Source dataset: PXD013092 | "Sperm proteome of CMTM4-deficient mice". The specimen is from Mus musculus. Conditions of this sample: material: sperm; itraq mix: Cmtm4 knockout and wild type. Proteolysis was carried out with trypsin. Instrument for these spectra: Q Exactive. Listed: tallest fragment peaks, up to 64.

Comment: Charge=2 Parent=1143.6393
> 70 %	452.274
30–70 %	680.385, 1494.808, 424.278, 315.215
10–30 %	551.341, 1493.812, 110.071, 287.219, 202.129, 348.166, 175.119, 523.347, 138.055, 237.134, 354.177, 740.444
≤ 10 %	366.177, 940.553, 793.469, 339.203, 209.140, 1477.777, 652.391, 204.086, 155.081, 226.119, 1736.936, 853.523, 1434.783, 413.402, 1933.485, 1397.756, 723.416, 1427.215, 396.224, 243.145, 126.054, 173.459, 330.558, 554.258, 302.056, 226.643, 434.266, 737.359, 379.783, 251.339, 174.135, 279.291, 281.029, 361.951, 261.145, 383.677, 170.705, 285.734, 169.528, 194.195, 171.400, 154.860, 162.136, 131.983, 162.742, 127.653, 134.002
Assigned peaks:
ion	m/z
imm. H	110.071
PG internal	155.081
a1	174.135
y1	175.119
b1	202.129
HV-CO internal	209.140
PGA internal	226.119
HV internal	237.134
a2	287.219
b2	315.215
PLQ internal	339.203
HVE-H2O internal	348.166
PGAQ internal	354.177
HVE internal	366.177
GPLQ internal	396.224
a3	424.278
b3-H2O	434.266
b3	452.274
a4	523.347
b4	551.341
PGAQAE internal	554.258
a5	652.391
b5	680.385
y7-NH3	723.416
y7	740.444
b6	793.469
y8	853.523
y9	940.553
y15	1493.812
What it could be:
* [iTRAQ4plex]-GIHVEIPGAQAESLGPLQVAR | 99%
Modified residues: an iTRAQ 4-plex tag on the N-terminus
Formula: C98[13C]3H168N29[15N]O30
Precursor error: +1.2 ppm
Measured neutral mass: 2285.264 Da
Order not fixed by the main ion series: P7-E12, G15-A20